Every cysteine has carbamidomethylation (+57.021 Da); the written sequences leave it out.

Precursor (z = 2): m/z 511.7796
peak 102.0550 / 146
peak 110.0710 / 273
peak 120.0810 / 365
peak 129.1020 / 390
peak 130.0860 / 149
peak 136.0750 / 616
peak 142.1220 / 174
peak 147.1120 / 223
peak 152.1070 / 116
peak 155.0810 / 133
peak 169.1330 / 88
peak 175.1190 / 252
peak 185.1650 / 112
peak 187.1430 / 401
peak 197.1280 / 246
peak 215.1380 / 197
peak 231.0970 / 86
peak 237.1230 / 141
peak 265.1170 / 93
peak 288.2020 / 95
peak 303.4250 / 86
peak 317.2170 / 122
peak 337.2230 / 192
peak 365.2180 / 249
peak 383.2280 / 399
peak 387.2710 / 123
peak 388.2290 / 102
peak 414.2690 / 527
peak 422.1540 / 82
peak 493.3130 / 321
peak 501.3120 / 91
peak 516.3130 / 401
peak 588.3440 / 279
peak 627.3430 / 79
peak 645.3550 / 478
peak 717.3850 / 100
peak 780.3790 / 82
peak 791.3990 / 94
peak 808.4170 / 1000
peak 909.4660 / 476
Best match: LTYEEVLR
Probability: 0.99
PTMs: none
Calculated monoisotopic mass: 1021.5444 Da
Error: +0.2 ppm
Precursor neutral mass: 1021.545 Da
Fragment annotation:
808.42: y6
136.08: Imm-Y
645.36: y5
909.47: y7
516.31: y4
187.14: a2
175.12: y1
197.13: b2-H2O
215.14: b2
102.06: Imm-E
237.12: TY-CO internal
387.27: y3
288.20: y2
791.40: y6-NH3
265.12: TY internal
422.15: YEE internal
627.34: y5-H2O

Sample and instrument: Protein cleavage by trypsin. Measured on Q Exactive HF-X.